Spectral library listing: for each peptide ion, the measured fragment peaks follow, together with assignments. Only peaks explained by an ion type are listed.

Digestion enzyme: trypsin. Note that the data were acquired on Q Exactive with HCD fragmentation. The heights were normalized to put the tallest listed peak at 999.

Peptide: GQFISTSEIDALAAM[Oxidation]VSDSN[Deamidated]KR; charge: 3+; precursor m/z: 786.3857
{186.087, 999} [b2]
{956.455, 994} [y18^2]
{333.156, 682} [b3]
{1086.531, 453} [y20^2]
{1012.999, 421} [y19^2]
{169.061, 320} [b2-NH3]
{1095.514, 285} [y10]
{912.940, 274} [y17^2]
{303.214, 233} [y2]
{924.456, 228} [y18-CH4SO^2]
{862.415, 219} [y16^2]
{1024.475, 217} [y9]
{175.119, 148} [y1]
{1394.663, 144} [y13]
{1208.601, 127} [y11]
{707.333, 122} [y6]
{953.440, 104} [y8]
{505.274, 101} [y4]
{1054.530, 97} [y20-CH4SO^2]
{980.997, 91} [y19-CH4SO^2]
{947.443, 90} [y18-H2O^2]
{418.243, 89} [y3]
ID confidence: almost certain, 99%